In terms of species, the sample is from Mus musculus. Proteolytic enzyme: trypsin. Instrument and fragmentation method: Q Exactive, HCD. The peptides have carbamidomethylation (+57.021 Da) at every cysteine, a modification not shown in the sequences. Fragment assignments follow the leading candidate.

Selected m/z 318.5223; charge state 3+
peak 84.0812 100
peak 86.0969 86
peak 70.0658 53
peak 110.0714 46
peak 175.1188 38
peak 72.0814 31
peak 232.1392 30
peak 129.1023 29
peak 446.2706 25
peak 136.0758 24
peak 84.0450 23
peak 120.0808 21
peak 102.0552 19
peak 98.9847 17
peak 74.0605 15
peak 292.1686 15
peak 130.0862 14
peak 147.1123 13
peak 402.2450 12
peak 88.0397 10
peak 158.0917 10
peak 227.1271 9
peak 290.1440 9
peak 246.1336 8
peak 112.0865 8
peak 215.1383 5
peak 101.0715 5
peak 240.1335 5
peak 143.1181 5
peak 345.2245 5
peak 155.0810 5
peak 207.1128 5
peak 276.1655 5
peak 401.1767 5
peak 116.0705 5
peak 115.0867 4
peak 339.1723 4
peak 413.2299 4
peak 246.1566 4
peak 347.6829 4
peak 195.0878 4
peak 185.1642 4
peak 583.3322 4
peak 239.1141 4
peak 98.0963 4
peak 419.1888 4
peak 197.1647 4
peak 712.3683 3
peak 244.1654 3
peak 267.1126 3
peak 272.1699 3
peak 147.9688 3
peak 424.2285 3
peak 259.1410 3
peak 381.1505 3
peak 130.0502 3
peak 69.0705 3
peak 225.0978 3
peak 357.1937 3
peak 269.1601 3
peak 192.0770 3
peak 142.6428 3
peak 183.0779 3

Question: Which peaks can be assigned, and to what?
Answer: y1 at 175.12, y2 at 276.17, y4 at 446.27, y5 at 583.33, y5^2+ at 292.17, y6 at 712.37, y7^2+ at 413.23, y1-17 at 158.09, y2-17 at 259.14, y6-18^2+ at 347.68, b4-17^2+ at 246.13, T immonium at 74.06, E-18 immonium at 84.05, K-17 immonium at 84.08, L/I immonium at 86.10, E immonium at 102.06, H immonium at 110.07, R-17 immonium at 112.09

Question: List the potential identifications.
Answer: KLEHGLTR
Confidence: very high, 99%

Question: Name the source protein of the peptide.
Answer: Syndetin (Vps50, Q8CI71), residues 379 to 386.

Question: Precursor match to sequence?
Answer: m/z (calc) = 318.5224; error = -0.4 ppm.

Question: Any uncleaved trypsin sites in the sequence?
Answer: 1, after K1.

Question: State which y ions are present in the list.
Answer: y1, y2, y4, y5, y6 and y7.